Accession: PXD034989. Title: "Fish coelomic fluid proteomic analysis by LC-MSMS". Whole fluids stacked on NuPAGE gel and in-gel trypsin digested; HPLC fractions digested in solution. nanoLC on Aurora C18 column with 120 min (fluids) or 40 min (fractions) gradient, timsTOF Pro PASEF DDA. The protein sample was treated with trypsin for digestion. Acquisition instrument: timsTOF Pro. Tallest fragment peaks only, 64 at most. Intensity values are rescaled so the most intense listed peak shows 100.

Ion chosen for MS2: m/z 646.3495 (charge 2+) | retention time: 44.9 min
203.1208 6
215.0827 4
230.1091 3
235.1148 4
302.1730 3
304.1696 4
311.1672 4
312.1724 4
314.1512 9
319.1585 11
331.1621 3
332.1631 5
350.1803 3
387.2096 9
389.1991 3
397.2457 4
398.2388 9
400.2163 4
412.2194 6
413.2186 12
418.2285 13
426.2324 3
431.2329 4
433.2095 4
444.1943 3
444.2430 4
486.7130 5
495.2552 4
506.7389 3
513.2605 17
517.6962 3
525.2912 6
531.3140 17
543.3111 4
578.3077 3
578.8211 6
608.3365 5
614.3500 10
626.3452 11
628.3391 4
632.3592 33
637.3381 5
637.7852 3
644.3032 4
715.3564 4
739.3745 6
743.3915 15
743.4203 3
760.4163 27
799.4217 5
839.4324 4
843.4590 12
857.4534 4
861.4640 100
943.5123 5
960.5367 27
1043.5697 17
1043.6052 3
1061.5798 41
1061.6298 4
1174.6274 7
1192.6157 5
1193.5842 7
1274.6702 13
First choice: VMTVTQTLVDGK
Est. probability: 0.99
Also possible: none
Molecular formula: C55H98N14O19S | Share of listed intensity explained: 66% | Bond coverage: 9 of 11 | Order not shown by the fragments: D10-K12
Peaks accounted for: 319.1585 is y3+, 418.2285 is y4+, 531.3140 is y5+, 632.3592 is y6+, 760.4163 is y7+, 861.4640 is y8+, 960.5367 is y9+, 1061.5798 is y10+, 1192.6157 is y11+, 332.1631 is b3+, 431.2329 is b4+, 400.2163 is y4-H2O+, 614.3500 is y6-H2O+, 743.3915 is y7-NH3+, 843.4590 is y8-H2O+, 943.5123 is y9-NH3+, 1043.5697 is y10-H2O+, 314.1512 is b3-H2O+, 413.2186 is b4-H2O+, 203.1208 is a2+, 304.1696 is a3+, 637.3381 is precursor-H2O++, 331.1621 is internal-TQT, 433.2095 is internal-MTVT, 444.2430 is internal-TQTL